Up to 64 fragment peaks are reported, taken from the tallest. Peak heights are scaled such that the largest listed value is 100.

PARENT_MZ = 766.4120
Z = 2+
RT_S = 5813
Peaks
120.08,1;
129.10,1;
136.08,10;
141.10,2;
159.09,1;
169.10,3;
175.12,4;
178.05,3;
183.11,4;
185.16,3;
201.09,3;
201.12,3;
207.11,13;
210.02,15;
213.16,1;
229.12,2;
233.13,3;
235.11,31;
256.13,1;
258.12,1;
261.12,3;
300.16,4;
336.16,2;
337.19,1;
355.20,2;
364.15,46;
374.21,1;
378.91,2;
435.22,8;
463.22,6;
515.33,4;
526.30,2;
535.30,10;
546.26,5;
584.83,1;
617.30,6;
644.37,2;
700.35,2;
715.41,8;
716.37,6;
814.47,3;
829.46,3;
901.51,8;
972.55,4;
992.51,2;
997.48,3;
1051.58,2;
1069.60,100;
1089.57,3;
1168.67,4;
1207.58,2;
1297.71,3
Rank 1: YAEVPASVAEGIVAR - 99%
Molecular formula: C68H110N18O22
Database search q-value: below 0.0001
Order not shown by the fragments: Y1-A2, G11-A14
Interpreted peaks:
y1: 175.12
y5: 515.33
y6: 644.37
y7: 715.41
y8: 814.47
y9: 901.51
y10: 972.55
y11: 1069.60
y11^2: 535.30
y12: 1168.67
y12^2: 584.83
y13: 1297.71
b2: 235.11
b3: 364.15
b4: 463.22
y11-H2O: 1051.58
y11-H2O^2: 526.30
a2: 207.11
a3: 336.16
a4: 435.22
internal PA-CO: 141.10
internal PA: 169.10
internal AE: 201.09
internal EV-CO: 201.12
internal EV: 229.12
internal PAS: 256.13
internal AEV: 300.16
internal VPAS: 355.20
imm Y: 136.08
Likely co-fragmented peptide: IVDDEKTFTSAPYIVAGNAER [z=3] - b2 213.16, y5 546.26, y6 617.30, b6 700.35, y7 716.37, y8 829.46, y10 1089.57, b11 1207.58

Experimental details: Species of origin: Pseudomonas aeruginosa PAO1. Conditions of this sample: strain: PAO1; material: cell lysate; medium: iron-starvation medium. The protease here was trypsin. The mass spectrometer was Q Exactive.